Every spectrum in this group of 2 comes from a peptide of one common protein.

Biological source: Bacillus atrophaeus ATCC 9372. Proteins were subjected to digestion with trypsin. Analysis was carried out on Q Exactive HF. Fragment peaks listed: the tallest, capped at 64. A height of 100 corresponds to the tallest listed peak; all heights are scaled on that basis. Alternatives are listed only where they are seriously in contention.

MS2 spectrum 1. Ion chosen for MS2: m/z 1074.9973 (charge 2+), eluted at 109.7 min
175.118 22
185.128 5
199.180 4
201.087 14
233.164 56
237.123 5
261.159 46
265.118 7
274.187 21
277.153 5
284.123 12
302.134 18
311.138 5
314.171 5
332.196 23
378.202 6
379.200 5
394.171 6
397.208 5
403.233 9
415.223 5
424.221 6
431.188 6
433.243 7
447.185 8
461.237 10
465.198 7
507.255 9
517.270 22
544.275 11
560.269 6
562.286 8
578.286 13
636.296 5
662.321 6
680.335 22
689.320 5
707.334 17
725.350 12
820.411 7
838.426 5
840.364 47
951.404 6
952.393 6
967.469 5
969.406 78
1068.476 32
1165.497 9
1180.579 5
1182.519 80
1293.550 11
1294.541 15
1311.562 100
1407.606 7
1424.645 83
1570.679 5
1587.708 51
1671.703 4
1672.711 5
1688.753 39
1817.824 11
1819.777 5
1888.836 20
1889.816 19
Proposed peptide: FIAETYLENVEC[Carbamidomethyl]YNEVR
Reliability: 99%
Assigned peaks: y1 at 175.118, y2 at 274.187, y3 at 403.233, y4 at 517.270, y5 at 680.335, y6 at 840.364, y7 at 969.406, y8 at 1068.476, y9 at 1182.519, y10 at 1311.562, y11 at 1424.645, y12 at 1587.708, y13 at 1688.753, y15 at 1888.836, b2 at 261.159, b3 at 332.196, b4 at 461.237, b5 at 562.286, b6 at 725.350, b7 at 838.426, b8 at 967.469, b10 at 1180.579, y5-H2O at 662.321, y7-H2O at 951.404, y9-NH3 at 1165.497, y10-H2O at 1293.550, y10-NH3 at 1294.541, y11-NH3 at 1407.606, y12-NH3 at 1570.679, b5-H2O at 544.275, b6-H2O at 707.334, a2 at 233.164, a4 at 433.243, int IA at 185.128, int AE at 201.087, int TY-CO at 237.123, int TY at 265.118, int YL at 277.153, int AET-H2O at 284.123, int AET at 302.134, int IAE at 314.171, int TYL at 378.202, int AETY at 465.198

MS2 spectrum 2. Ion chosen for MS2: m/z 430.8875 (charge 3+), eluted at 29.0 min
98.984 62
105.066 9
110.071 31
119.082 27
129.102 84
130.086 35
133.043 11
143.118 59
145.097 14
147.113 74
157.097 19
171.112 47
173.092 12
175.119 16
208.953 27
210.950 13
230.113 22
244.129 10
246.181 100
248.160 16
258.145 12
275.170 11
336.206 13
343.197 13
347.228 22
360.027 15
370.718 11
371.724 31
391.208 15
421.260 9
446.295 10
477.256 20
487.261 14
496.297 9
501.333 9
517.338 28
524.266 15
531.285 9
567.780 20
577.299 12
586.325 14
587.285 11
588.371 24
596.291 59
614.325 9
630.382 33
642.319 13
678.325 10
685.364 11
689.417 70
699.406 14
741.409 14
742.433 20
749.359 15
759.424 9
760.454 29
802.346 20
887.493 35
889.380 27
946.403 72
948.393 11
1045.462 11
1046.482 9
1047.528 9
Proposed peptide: VGSC[Carbamidomethyl]GAIREDVK
Reliability: 99%
Assigned peaks: y1 at 147.113, y2 at 246.181, y8 at 887.493, y9 at 1047.528, y9++ at 524.266, y10++ at 567.780, y11++ at 596.291, b2 at 157.097, b3 at 244.129, b10 at 1045.462, y1-NH3 at 130.086, y3-H2O at 343.197, y11-H2O++ at 587.285, a2 at 129.102, imm C(cam) at 133.043

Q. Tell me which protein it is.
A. Purine nucleoside phosphorylase DeoD-type (deoD, A0ABM5LY25).

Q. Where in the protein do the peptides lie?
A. FIAETYLENVECYNEVR (27-43), VGSCGAIREDVK (88-99).

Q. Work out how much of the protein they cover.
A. 29 out of 232 residues (12%).